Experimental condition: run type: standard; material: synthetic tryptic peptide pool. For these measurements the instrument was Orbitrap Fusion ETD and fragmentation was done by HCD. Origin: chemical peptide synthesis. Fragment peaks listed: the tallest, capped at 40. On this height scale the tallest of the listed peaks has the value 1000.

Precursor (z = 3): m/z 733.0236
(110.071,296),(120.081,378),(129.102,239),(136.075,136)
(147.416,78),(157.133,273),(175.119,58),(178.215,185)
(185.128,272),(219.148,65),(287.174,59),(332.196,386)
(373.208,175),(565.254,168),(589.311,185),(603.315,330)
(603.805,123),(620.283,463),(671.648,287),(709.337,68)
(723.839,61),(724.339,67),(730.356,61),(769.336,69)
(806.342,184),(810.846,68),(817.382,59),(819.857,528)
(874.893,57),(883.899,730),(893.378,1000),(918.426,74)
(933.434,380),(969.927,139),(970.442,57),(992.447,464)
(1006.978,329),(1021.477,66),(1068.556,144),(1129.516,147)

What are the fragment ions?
[(175.119, "y1"), (620.283, "y5"), (806.342, "y7"), (893.378, "y8"), (992.447, "y9"), (1129.516, "y10"), (565.254, "y10++"), (769.336, "y13++"), (819.857, "y14++"), (883.899, "y15++"), (933.434, "y16++"), (1006.978, "y17++"), (671.648, "y17+++"), (709.337, "y18+++"), (185.128, "b2"), (332.196, "b3"), (1068.556, "b9"), (603.315, "b10++"), (810.846, "y14-H2O++"), (874.893, "y15-H2O++"), (157.133, "a2"), (110.071, "H immonium"), (120.081, "F immonium")]

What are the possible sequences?
  ALFVKTC[Carbamidomethyl]TFHVSGEPSTC[Carbamidomethyl]R (confidence 0.99)